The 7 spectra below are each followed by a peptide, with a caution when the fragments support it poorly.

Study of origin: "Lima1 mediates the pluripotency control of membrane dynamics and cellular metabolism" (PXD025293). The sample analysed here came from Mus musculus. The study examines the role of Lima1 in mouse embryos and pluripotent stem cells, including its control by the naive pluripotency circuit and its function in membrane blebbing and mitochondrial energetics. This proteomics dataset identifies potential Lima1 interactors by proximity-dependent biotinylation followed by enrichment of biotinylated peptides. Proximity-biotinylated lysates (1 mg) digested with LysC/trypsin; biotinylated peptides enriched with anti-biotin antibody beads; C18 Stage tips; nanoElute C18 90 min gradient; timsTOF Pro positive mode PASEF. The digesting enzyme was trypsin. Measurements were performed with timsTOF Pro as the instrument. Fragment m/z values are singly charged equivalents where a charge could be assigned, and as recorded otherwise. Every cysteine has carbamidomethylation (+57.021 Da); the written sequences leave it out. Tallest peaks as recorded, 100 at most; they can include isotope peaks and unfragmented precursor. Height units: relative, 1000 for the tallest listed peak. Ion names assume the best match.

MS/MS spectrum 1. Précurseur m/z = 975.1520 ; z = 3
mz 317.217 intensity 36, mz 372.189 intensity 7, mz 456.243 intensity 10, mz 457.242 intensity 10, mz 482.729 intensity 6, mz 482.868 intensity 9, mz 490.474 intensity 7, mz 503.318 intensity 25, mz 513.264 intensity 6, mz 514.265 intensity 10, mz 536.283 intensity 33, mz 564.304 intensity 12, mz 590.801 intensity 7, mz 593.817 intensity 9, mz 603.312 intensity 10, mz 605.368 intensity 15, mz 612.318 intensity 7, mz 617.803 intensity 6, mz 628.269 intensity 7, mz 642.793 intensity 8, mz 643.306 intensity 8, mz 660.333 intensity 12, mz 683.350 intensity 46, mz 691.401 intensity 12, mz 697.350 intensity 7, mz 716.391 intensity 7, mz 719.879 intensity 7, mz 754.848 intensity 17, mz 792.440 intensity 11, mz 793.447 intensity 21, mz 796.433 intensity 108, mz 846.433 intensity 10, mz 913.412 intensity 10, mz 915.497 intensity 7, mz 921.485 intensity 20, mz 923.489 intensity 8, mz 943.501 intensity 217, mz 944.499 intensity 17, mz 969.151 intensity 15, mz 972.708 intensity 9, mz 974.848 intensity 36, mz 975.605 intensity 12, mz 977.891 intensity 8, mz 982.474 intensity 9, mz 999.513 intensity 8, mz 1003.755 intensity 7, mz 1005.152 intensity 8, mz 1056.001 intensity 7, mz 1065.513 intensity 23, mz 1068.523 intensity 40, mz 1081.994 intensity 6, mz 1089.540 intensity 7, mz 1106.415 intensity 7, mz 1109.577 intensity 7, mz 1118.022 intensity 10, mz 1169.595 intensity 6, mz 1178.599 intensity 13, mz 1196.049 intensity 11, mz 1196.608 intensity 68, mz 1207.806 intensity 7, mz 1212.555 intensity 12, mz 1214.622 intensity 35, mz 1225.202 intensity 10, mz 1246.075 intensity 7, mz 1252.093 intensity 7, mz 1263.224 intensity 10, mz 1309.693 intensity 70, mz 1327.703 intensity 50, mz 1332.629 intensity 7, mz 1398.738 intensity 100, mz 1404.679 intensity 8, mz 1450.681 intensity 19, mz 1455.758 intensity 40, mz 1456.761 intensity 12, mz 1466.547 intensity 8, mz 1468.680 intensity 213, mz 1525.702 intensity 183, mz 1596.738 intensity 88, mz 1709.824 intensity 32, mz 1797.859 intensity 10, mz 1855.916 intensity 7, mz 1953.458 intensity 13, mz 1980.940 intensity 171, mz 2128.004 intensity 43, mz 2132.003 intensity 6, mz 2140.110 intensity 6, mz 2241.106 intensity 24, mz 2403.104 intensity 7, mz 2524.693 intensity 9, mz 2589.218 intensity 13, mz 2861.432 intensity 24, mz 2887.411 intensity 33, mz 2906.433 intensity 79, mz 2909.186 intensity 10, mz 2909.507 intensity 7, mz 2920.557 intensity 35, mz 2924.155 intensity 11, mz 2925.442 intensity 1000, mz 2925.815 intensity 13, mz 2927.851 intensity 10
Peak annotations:
317.217,y3
503.318,y5
691.401,y7
792.440,y8
921.485,y9
1068.523,y10
1468.680,y14
1525.702,y15
1596.738,y16
1709.824,y17
1980.940,y20
2128.004,y21
2241.106,y22
536.283,b5
683.350,b6
796.433,b7
943.501,b8
1214.622,b11
1327.703,b12
1398.738,b13
1455.758,b14
1855.916,b18
2132.003,b20
1332.629,b26^2
1404.679,y14-64
1450.681,y14-18
754.848,y15-17^2
1056.001,y21-17^2
1109.577,b10-18
1196.608,b11-18
1309.693,b12-18
2403.104,b23-18
2589.218,b25-18
969.151,parent-18^3
456.243,int(PSSLA)
513.264,int(PSSLAG)
944.499,b8 13C
1456.761,b14 13C
Interpretation: HGDLLFLFPSSLAGPSSEM[Oxidation]ETSTSVGLK, 0.99

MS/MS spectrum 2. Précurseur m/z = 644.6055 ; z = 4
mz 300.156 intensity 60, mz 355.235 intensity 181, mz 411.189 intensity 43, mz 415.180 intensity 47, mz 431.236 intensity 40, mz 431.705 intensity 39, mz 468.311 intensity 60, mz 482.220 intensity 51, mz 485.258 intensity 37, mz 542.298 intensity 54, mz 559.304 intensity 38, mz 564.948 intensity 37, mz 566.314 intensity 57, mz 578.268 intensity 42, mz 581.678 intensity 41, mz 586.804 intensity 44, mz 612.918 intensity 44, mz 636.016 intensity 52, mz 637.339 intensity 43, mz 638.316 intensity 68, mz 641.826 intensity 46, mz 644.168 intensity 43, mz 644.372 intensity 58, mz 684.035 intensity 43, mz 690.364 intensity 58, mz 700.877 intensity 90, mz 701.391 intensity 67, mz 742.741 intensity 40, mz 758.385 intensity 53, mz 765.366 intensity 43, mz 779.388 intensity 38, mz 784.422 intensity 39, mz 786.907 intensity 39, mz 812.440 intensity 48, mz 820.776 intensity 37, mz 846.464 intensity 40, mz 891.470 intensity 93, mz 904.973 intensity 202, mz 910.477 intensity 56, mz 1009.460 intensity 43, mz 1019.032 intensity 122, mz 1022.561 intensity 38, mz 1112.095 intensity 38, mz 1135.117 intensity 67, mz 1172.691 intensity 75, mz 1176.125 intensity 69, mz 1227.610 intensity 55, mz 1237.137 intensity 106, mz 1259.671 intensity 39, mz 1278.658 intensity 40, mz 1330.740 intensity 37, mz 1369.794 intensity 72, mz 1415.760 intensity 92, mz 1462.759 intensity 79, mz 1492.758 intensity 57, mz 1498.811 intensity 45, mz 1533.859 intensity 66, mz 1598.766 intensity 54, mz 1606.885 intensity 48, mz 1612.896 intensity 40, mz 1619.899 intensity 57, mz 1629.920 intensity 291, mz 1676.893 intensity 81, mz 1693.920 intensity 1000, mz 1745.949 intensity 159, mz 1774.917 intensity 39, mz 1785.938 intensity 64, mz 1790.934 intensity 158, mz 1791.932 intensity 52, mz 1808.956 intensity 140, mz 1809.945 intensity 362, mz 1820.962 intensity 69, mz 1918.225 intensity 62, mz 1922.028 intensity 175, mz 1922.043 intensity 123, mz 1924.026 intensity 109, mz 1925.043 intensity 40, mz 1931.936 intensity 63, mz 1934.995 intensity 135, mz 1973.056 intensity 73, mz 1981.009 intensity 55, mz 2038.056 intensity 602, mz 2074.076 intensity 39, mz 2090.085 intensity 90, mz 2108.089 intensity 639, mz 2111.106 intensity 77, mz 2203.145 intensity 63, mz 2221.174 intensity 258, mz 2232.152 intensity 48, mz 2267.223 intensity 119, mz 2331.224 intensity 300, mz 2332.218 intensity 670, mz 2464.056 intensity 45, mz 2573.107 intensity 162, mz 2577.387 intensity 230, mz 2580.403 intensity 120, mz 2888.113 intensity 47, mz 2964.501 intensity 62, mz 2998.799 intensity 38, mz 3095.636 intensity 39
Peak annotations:
431.236,y3
578.268,y4
891.470,y7
1693.920,y14
1808.956,y15
904.973,y15^2
1922.028,y16
1019.032,y17^2
2108.089,y18
2221.174,y19
355.235,b3
468.311,b4
1629.920,y14-64
1676.893,y14-17
1790.934,y15-18
1973.056,y17-64
2090.085,y18-18
2203.145,y19-18
2331.224,y20-18
2332.218,y20-17
300.156,int(LAD)
415.180,int(ADID)
1791.932,y15-18 13C
Interpretation: LLQLADIDPTLRPTHLSLM[Oxidation]HFK, 0.90

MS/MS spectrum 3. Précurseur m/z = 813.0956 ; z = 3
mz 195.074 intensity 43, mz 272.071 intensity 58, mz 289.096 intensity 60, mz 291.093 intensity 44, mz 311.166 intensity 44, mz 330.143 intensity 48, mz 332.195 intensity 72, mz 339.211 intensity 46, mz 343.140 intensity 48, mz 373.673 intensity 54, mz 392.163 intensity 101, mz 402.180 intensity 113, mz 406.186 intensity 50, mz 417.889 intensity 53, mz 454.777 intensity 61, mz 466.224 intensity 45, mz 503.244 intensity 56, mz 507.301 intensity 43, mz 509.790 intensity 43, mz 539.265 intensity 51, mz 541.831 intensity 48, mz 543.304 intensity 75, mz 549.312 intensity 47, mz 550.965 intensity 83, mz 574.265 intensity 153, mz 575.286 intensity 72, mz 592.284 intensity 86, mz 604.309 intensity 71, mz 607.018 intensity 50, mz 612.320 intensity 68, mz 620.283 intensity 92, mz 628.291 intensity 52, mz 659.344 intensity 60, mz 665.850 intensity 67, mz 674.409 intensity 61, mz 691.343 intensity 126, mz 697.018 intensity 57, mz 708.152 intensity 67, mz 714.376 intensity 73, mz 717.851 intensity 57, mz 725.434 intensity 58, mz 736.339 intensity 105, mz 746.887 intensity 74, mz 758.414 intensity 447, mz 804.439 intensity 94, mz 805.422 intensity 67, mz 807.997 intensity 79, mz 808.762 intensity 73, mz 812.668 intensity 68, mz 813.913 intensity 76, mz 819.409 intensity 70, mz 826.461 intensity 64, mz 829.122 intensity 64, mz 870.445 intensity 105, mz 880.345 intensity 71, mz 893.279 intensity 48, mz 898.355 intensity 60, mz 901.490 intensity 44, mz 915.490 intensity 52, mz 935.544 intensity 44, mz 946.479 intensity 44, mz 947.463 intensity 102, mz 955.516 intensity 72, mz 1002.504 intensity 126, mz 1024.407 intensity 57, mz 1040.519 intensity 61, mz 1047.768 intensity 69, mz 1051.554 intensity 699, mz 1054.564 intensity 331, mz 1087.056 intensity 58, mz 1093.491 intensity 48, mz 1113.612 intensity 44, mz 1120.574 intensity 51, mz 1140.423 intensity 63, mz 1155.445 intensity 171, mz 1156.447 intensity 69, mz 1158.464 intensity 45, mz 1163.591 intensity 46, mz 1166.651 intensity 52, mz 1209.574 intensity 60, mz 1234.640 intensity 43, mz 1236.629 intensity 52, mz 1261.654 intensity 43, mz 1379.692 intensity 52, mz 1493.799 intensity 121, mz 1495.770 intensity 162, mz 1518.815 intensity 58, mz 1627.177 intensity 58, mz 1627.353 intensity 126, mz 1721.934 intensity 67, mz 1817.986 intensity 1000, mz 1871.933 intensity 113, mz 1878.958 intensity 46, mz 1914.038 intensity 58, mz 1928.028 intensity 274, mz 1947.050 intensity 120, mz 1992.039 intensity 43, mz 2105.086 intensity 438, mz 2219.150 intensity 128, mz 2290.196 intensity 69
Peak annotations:
819.409,y7
947.463,y8
691.343,y12^2
1817.986,y16
2219.150,y19
2290.196,y20
332.195,b3
620.283,b5
1928.028,y17-18
402.180,int(LCQ)
Interpretation: FALCQPLLLFSSLQHGYSLSR, 0.90

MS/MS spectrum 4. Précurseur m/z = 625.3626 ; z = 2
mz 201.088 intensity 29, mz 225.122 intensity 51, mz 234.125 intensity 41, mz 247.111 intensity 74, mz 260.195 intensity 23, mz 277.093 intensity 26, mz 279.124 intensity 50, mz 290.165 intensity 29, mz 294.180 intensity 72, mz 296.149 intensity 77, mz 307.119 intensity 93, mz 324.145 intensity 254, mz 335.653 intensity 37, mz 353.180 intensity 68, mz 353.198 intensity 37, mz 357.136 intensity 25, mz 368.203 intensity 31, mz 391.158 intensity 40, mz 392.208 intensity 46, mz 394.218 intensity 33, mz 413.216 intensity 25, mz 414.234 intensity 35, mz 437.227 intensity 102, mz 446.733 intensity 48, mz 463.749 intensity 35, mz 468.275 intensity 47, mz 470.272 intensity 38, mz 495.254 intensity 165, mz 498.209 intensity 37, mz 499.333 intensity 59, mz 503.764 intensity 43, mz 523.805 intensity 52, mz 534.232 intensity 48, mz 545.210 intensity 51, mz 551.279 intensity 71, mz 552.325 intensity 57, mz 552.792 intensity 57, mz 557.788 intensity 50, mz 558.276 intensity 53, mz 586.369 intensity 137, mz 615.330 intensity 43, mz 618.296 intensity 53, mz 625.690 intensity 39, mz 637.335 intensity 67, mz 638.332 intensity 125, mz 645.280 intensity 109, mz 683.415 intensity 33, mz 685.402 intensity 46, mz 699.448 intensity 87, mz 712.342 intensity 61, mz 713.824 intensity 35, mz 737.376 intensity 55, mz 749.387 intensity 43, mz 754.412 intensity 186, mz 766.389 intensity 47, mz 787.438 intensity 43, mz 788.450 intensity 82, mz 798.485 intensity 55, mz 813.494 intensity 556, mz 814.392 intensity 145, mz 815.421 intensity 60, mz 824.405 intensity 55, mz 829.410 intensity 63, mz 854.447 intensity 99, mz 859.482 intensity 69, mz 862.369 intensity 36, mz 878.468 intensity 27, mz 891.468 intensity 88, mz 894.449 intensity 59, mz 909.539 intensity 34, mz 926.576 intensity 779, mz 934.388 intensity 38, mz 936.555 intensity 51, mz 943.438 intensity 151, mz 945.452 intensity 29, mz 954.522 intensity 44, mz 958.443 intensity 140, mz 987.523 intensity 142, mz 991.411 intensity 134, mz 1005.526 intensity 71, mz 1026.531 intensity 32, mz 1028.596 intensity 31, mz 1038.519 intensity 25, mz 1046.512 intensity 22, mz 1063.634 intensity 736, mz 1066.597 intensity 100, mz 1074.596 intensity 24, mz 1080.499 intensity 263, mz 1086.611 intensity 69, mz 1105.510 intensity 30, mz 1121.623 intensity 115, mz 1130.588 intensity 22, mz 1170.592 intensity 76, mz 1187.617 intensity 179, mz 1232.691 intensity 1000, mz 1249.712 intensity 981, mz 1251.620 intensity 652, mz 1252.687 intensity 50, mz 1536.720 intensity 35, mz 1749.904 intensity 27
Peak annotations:
499.333,y4
586.369,y5
699.448,y6
813.494,y7
926.576,y8
1063.634,y9
324.145,b2
437.227,b3
551.279,b4
909.539,y8-17
523.805,y9-17^2
296.149,a2
1249.712,parent
414.234,int(NLSV)
Interpretation: WHLNLSVRPK, 0.99

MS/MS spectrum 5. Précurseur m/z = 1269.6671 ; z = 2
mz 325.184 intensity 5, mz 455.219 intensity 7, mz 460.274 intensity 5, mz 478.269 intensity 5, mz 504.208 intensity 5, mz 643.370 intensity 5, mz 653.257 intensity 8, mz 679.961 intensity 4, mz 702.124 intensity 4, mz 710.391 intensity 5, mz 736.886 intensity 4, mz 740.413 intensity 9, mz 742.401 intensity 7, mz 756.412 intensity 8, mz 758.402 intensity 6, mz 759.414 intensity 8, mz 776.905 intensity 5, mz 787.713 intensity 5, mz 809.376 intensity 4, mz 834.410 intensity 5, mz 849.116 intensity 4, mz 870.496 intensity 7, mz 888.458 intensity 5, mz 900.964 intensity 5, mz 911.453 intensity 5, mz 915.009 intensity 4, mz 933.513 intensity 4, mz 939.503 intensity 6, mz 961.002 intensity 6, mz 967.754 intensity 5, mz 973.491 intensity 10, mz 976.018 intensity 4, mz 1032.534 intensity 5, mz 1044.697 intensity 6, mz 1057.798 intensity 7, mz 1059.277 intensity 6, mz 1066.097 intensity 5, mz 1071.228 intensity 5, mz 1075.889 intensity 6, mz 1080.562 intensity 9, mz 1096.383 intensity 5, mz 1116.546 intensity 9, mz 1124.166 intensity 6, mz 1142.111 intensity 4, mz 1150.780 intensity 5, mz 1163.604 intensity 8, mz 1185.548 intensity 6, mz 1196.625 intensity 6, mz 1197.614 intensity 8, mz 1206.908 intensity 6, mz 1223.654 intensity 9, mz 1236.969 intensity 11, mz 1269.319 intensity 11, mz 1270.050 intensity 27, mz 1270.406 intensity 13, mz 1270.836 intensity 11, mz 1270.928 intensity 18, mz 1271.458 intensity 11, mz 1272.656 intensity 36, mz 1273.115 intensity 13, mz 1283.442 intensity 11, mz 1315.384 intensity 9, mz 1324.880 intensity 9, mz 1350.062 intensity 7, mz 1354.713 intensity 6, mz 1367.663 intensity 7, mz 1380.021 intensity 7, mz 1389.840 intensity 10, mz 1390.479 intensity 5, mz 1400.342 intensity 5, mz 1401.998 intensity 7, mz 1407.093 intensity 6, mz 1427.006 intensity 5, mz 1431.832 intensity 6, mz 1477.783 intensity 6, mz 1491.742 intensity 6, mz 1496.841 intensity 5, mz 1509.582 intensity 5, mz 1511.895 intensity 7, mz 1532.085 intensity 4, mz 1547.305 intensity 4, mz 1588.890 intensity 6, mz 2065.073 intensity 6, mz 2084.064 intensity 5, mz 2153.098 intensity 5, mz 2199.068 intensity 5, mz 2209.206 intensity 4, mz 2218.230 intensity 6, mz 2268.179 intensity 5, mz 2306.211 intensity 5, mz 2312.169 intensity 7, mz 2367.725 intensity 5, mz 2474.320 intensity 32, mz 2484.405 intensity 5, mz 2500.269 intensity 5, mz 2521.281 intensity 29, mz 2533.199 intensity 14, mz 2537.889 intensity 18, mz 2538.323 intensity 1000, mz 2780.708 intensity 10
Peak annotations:
759.414,y6
1496.841,y13
2084.064,y17
2199.068,y18
2312.169,y19
1196.625,b20^2
742.401,y6-17
740.413,y13-17^2
2538.323,parent
Interpretation: IIIDNM[Oxidation]YYPVTLDVLHQIFSK, 0.60

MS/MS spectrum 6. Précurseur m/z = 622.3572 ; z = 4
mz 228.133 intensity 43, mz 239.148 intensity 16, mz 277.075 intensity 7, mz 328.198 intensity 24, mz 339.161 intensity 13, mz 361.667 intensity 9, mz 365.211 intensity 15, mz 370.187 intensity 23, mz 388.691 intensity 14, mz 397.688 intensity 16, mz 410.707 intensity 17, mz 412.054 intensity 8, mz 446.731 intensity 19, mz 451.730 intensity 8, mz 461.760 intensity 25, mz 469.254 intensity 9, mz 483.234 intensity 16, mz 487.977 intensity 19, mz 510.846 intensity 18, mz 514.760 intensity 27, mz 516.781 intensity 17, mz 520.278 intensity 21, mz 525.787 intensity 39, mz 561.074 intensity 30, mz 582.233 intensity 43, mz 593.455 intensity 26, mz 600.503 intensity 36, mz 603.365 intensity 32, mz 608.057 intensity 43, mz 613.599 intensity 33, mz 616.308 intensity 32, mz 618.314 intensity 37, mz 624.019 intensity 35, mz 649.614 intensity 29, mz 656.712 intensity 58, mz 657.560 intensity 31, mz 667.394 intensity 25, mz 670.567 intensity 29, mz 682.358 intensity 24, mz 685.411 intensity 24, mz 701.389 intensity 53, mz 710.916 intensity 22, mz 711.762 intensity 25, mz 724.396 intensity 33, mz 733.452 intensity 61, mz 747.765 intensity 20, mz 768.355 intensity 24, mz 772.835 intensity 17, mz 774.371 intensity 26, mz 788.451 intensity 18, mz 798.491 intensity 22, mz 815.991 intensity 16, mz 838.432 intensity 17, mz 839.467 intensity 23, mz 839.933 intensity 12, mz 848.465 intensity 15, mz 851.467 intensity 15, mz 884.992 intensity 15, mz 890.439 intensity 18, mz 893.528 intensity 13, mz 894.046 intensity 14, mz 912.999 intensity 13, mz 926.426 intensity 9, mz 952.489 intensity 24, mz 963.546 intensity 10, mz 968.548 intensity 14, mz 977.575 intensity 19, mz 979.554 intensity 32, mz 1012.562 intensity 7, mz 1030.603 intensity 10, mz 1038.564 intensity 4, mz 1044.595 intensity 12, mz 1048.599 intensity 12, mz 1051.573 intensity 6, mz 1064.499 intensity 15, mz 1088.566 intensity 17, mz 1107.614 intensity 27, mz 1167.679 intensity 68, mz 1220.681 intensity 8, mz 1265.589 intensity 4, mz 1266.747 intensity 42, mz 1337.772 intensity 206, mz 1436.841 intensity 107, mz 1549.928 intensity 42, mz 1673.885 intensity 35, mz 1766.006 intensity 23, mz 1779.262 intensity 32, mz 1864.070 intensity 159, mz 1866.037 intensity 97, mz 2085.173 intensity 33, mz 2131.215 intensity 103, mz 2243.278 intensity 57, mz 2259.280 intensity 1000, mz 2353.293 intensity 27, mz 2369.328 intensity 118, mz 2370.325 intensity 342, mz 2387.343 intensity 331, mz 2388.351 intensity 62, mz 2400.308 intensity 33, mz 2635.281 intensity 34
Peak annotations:
1167.679,y9
1266.747,y10
1337.772,y11
1436.841,y12
1549.928,y13
656.712,y16^3
2131.215,y17
2259.280,y18
2387.343,y19
228.133,b2
838.432,b6
469.254,b7^2
525.787,b8^2
1220.681,b10
815.991,y14-18^2
894.046,y15-18^2
2369.328,y19-18
2370.325,y19-17
339.161,b3-17
410.707,b6-18^2
516.781,b8-18^2
328.198,a3
483.234,int(YYR)
2388.351,y19 13C
Interpretation: VQQYYRVLVAVLLSRTWHVR, 0.90

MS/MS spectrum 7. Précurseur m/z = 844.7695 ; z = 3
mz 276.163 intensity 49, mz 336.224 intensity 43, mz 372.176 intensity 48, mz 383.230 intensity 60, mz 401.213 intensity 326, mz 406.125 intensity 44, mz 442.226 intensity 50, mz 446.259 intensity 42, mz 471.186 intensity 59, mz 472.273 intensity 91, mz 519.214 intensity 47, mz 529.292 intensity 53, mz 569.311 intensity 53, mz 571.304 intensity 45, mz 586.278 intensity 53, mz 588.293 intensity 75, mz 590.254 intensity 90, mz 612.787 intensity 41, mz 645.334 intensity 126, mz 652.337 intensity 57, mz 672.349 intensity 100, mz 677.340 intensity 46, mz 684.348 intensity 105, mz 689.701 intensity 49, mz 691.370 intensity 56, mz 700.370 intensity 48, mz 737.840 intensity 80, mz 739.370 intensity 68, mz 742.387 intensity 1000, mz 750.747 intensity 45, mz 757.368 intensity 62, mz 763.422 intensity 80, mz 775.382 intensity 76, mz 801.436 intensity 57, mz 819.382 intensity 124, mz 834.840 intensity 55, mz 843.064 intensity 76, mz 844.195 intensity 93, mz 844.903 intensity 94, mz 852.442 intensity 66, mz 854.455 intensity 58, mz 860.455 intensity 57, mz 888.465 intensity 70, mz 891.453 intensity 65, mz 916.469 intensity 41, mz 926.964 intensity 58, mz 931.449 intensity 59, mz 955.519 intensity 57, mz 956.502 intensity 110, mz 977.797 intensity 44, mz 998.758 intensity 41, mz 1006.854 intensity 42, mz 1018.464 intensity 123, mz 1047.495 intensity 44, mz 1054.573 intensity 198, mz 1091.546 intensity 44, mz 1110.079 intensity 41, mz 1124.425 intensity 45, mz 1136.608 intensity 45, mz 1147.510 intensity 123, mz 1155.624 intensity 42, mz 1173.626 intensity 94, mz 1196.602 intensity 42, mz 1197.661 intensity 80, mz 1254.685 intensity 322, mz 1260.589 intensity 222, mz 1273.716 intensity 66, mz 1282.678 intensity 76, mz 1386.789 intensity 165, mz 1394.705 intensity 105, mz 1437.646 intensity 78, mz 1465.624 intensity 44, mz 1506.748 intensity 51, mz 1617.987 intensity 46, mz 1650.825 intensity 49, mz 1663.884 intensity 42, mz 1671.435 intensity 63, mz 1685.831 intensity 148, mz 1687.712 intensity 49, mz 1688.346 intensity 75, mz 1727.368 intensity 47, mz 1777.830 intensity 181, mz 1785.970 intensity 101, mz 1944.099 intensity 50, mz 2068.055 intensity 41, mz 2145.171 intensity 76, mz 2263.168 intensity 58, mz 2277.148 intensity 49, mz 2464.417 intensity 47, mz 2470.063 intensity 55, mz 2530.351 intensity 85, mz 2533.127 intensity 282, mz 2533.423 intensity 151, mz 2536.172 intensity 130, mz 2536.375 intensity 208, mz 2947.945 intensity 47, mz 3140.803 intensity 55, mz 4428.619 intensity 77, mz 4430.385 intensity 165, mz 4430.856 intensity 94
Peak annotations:
401.213,y3
645.334,y5
742.387,y6
1018.464,y8
1147.510,y9
1260.589,y10
472.273,b5
775.382,b8
888.465,b9
1173.626,b12
2068.055,y19-64
383.230,b4-18
757.368,b8-18
1054.573,b11-18
1155.624,b12-18
1254.685,b13-18
372.176,int(LEE)
406.125,int(EEM[Oxidation])
519.214,int(LEEM[Oxidation])
Interpretation: LSTVASTDILATVLEEM[Oxidation]PPFPER, 0.90